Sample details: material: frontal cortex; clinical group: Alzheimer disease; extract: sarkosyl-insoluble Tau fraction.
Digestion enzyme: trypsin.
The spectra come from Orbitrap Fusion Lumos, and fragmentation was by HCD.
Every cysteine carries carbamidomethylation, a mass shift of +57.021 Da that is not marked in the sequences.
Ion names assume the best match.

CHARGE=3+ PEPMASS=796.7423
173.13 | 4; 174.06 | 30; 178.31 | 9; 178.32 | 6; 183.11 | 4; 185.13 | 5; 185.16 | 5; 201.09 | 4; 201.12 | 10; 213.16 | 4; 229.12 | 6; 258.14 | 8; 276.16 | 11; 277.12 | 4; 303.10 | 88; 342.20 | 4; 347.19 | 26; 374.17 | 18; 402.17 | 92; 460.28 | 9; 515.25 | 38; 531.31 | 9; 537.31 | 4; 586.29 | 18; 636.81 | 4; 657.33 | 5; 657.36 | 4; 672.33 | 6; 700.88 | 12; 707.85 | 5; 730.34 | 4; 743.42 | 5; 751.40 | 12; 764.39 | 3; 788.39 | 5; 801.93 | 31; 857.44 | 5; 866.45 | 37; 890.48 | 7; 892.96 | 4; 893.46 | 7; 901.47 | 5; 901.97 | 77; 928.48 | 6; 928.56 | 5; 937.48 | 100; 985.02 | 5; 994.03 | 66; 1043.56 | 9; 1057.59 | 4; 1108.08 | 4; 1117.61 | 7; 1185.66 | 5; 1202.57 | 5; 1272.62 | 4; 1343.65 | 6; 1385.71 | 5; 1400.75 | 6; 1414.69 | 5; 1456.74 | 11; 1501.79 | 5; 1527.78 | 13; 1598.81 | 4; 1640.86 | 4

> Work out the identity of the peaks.
- y2, 276.16
- y3, 347.19
- y4, 460.28
- y5, 531.31
- y8, 928.56
- y9, 1057.59
- y10, 1185.66
- y11++, 657.36
- y12, 1400.75
- y12++, 700.88
- y13, 1501.79
- y13++, 751.40
- y14++, 801.93
- y15++, 866.45
- y16++, 901.97
- y17++, 937.48
- y18++, 994.03
- y19++, 1043.56
- y20++, 1108.08
- b1, 174.06
- b2, 303.10
- b3, 402.17
- b4, 515.25
- b5, 586.29
- b6, 657.33
- y2-H2O, 258.14
- y15-H2O++, 857.44
- y16-H2O++, 892.96
- y16-NH3++, 893.46
- y17-H2O++, 928.48
- y18-H2O++, 985.02
- a3, 374.17
- internal-LA, 185.13
- internal-VL-CO, 185.16
- internal-AE, 201.09
- internal-EV-CO, 201.12
- internal-VL, 213.16
- internal-EV, 229.12
- internal-EVL, 342.20

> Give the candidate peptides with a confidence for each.
[Acetyl]-MEVLAAETTSQQERLQAIAEK
Confidence: high
Could also be: none close

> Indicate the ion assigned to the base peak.
m/z 937.48 is due to y17++, that is, the last 17 residues (AAETTSQQERLQAIAEK), charge 2+.

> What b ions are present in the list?
b1, b2, b3, b4, b5 and b6.

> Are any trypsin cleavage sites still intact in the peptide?
After R14; 1 in total.

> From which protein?
Paralemmin-1 (PALM, O75781), residues 1 to 21.